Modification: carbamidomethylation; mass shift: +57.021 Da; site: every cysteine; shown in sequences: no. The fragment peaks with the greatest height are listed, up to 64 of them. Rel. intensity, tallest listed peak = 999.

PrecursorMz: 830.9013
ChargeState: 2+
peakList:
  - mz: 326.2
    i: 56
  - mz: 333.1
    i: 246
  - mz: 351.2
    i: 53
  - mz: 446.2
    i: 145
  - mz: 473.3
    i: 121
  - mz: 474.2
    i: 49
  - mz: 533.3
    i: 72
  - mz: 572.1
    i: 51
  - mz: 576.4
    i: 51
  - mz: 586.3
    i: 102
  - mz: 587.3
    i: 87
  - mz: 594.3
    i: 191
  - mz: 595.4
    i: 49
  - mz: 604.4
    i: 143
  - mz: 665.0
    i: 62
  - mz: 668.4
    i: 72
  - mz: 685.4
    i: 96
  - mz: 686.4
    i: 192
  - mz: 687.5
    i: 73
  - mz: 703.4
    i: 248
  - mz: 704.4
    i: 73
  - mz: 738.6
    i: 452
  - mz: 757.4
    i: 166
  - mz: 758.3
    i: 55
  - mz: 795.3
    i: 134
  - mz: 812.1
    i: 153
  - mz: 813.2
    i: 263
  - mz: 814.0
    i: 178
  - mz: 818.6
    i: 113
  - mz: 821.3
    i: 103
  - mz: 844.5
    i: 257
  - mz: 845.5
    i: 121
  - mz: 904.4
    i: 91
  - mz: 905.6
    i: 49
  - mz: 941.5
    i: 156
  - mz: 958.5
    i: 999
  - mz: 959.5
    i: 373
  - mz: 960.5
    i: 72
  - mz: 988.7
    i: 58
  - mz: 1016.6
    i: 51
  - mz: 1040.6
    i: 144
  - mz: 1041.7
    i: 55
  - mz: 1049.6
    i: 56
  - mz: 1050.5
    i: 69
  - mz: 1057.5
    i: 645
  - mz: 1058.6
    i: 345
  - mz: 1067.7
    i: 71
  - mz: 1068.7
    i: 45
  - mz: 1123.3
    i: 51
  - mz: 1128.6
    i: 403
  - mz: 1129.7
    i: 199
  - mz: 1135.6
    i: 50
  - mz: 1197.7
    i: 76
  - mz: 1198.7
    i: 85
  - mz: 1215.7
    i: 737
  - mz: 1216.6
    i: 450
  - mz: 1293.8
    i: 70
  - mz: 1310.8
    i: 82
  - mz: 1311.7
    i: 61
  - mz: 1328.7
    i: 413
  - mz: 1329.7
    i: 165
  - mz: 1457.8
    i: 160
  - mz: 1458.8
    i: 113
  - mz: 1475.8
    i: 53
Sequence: NAFLSAVNSYS[Formyl]QFGK [good]
Formula: C75H109N19O24 | Precursor mass error: -0.7 ppm | Share of listed intensity explained: 80% | Order taken from the database: N1-A2, S11-Q12, G14-K15
Peak annotations: 333.1 b3, 351.2 y3, 446.2 b4, 533.3 b5, 586.3 b6-H2O, 594.3 y5, 595.4 y5 13C, 604.4 b6, 665.0 y12++, 685.4 b7-H2O, 686.4 b7-NH3, 687.5 b7-NH3 13C, 703.4 b7, 704.4 b7 13C, 738.6 y13++, 757.4 y6, 758.3 y6 13C, 844.5 y7, 845.5 y7 13C, 904.4 b9, 905.6 b9 13C, 941.5 y8-NH3, 958.5 y8, 959.5 y8 13C, 1049.6 b10-H2O, 1050.5 b10-NH3, 1057.5 y9, 1058.6 y9 13C, 1067.7 b10, 1068.7 b10 13C, 1128.6 y10, 1129.7 y10 13C, 1197.7 y11-H2O, 1198.7 y11-NH3, 1215.7 y11, 1216.6 y11 13C, 1293.8 b12-NH3, 1310.8 b12 or y12-H2O, 1328.7 y12, 1329.7 y12 13C, 1457.8 b13, 1475.8 y13

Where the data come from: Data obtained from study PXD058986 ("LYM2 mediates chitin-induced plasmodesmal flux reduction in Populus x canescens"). The sample under study is from Populus tremula x Populus alba. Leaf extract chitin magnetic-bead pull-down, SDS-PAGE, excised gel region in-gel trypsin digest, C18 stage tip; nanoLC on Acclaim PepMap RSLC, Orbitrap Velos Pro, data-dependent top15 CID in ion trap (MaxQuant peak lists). The sample: strain: INRA 717-1B4; material: leaf; extract: chitin bead affinity pull-down, SDS-PAGE gel slice in-gel tryptic digest. For digestion, trypsin was used. The data come from LTQ Orbitrap Velos. Fragment masses are of low resolution, good to about 0.5 m/z.